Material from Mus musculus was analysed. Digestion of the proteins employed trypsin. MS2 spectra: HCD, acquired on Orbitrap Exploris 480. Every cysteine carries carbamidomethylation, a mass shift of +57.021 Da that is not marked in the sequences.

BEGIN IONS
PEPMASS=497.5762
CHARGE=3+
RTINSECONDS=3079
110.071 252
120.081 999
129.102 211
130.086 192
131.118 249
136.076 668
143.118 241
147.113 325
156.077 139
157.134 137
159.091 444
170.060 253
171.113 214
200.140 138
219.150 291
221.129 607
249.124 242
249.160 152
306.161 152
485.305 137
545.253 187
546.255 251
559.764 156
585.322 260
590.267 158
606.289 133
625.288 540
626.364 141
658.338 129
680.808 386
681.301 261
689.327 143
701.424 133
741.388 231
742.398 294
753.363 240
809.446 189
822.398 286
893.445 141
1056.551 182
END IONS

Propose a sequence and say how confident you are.
LQMLDHFAECVK (0.99)

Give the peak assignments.
immonium H (110.071); immonium F (120.081); y1-18 (129.102); y1-17 (130.086); y1 (147.113); y9^2 (559.764); y5 (606.289); y10^2 (625.288); y11-17^2 (680.808); y11^2 (689.327); y6 (753.363)

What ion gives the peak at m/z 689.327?
For m/z 689.327, the assignment is y11^2: the last 11 residues (QMLDHFAECVK), charge 2+.

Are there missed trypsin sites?
No, none.

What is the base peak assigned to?
The peak at m/z 120.081 belongs to immonium F, i.e. the immonium ion of phenylalanine.

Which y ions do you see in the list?
y1, y5, y6, y9, y10 and y11.